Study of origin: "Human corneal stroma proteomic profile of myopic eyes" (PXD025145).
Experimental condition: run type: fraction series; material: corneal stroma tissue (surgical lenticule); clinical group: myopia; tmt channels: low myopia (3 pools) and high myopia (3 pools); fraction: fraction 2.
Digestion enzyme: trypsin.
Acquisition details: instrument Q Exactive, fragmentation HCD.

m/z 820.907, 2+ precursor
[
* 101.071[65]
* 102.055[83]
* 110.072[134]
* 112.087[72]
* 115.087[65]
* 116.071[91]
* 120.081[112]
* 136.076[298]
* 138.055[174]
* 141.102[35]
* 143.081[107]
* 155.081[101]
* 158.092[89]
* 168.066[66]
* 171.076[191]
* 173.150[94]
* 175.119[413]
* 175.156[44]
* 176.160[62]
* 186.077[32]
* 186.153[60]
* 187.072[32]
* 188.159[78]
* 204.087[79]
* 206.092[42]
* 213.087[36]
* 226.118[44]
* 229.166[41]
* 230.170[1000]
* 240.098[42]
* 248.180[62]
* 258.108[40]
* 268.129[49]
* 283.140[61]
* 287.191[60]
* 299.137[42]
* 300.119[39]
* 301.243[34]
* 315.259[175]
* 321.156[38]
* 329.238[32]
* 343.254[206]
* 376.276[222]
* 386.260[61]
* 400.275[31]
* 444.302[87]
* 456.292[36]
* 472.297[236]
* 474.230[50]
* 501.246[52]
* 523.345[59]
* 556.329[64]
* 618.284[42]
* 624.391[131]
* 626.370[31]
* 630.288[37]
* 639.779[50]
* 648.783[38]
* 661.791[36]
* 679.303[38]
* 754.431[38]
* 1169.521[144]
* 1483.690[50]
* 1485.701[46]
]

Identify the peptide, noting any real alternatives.
[TMT6plex]-LEPGQQEEYYR (firm)

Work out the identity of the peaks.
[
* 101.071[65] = imm Q
* 102.055[83] = imm E
* 110.072[134] = none
* 112.087[72] = imm R-NH3
* 115.087[65] = none
* 116.071[91] = none
* 120.081[112] = none
* 136.076[298] = imm Y
* 138.055[174] = none
* 141.102[35] = none
* 143.081[107] = none
* 155.081[101] = none
* 158.092[89] = y1-NH3
* 168.066[66] = none
* 171.076[191] = none
* 173.150[94] = none
* 175.119[413] = y1
* 175.156[44] = none
* 176.160[62] = none
* 186.077[32] = none
* 186.153[60] = none
* 187.072[32] = none
* 188.159[78] = none
* 204.087[79] = none
* 206.092[42] = none
* 213.087[36] = none
* 226.118[44] = none
* 229.166[41] = none
* 230.170[1000] = tag ion
* 240.098[42] = none
* 248.180[62] = none
* 258.108[40] = none
* 268.129[49] = none
* 283.140[61] = internal-PGQ
* 287.191[60] = none
* 299.137[42] = none
* 300.119[39] = none
* 301.243[34] = none
* 315.259[175] = a1
* 321.156[38] = y2-NH3
* 329.238[32] = none
* 343.254[206] = b1
* 376.276[222] = none
* 386.260[61] = none
* 400.275[31] = none
* 444.302[87] = a2
* 456.292[36] = none
* 472.297[236] = b2
* 474.230[50] = none
* 501.246[52] = y3
* 523.345[59] = none
* 556.329[64] = none
* 618.284[42] = none
* 624.391[131] = none
* 626.370[31] = b4
* 630.288[37] = y4
* 639.779[50] = none
* 648.783[38] = none
* 661.791[36] = none
* 679.303[38] = none
* 754.431[38] = b5
* 1169.521[144] = y9
* 1483.690[50] = none
* 1485.701[46] = none
]